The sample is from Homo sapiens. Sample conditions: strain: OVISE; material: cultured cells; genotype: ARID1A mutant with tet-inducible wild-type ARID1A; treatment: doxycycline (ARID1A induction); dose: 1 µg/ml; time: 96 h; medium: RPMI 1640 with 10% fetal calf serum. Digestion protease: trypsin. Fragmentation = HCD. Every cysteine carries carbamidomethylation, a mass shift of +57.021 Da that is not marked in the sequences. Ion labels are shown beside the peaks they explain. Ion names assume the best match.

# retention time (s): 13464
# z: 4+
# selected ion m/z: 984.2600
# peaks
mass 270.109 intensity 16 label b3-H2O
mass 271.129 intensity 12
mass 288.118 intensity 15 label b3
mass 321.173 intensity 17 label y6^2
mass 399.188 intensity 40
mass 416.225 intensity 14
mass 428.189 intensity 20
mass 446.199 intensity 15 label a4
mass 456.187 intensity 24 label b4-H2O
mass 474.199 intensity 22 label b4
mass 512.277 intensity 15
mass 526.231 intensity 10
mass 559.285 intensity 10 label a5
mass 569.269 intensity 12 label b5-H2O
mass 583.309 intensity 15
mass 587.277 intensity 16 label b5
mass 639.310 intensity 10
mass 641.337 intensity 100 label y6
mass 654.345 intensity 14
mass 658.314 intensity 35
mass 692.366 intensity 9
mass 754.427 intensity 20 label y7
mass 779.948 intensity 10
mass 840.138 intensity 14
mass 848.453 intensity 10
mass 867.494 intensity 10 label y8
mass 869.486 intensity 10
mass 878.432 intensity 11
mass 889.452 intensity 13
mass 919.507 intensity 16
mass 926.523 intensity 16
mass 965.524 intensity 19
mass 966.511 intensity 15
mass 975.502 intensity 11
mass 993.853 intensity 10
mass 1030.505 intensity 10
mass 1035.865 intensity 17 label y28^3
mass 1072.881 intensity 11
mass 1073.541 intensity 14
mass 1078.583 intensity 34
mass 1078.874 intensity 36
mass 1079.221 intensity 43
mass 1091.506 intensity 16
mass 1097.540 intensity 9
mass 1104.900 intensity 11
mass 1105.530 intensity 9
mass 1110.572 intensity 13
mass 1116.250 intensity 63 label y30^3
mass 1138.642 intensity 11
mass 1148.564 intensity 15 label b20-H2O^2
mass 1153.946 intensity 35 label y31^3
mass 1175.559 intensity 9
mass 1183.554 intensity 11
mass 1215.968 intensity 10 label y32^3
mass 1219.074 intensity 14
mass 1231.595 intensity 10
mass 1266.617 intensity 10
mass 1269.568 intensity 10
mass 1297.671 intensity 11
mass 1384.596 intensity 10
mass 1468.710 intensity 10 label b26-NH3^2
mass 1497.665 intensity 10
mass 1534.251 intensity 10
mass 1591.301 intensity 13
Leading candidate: ESAWILQQEDTDRPSISSNRPWGLVSLLLPSAPNR isolated at M+1 (prob. 20%); ESAWILQQEDTDRPSISSN[Deamidated]RPWGLVSLLLPSAPNR (prob. 15%); ESAWILQ[Deamidated]QEDTDRPSISSNRPWGLVSLLLPSAPNR (prob. 15%); ESAWILQQ[Deamidated]EDTDRPSISSNRPWGLVSLLLPSAPNR (prob. 15%)
Precursor neutral mass: 3933.011 Da (M+1 peak)